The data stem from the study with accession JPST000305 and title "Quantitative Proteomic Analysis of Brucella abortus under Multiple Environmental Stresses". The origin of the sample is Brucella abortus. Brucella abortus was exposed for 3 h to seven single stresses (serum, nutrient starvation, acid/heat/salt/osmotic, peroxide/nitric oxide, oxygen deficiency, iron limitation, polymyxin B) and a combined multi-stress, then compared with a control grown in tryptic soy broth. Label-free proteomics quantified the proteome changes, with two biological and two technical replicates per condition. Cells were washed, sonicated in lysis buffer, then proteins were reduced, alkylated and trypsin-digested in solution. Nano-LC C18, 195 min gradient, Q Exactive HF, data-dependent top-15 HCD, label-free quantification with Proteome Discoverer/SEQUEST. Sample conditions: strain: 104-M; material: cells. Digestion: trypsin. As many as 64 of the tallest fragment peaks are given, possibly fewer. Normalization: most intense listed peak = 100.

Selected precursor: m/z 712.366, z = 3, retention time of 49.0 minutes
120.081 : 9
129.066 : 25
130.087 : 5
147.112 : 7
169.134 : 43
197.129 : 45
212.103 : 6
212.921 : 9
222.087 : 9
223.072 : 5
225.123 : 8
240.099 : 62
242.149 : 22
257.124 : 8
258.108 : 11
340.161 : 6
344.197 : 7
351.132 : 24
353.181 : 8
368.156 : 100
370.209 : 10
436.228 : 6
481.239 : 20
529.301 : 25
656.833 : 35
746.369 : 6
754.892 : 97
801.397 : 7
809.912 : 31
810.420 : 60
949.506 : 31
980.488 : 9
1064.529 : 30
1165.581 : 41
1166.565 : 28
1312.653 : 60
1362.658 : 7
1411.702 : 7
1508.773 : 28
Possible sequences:
1. EQQLQPVFTDTYRPGLDK	99%
Modifications: none
Monoisotopic mass: 2134.0695 Da
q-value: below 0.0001
From protein: Branched-chain amino acid ABC transporter, periplasmic amino acid-binding protein, hypothetical (BruAb1_1294, Q57CK5)
Residues: 186-203
Fragment assignments:
- F immonium, 120.08
- y1-NH3, 130.09
- y1, 147.11
- internal PV-CO, 169.13
- internal PV, 197.13
- b2-H2O, 240.10
- internal QL, 242.15
- internal QQ, 257.12
- b2, 258.11
- internal PVF, 344.20
- b3-H2O, 368.16
- internal QQL, 370.21
- b4-H2O, 481.24
- y5, 529.30
- y11 2+, 656.83
- y13-NH3 2+, 746.37
- y13 2+, 754.89
- y14-H2O 2+, 809.91
- y14-NH3 2+, 810.42
- y8, 949.51
- y9, 1064.53
- y10, 1165.58
- y11, 1312.65
- y12, 1411.70
- y13, 1508.77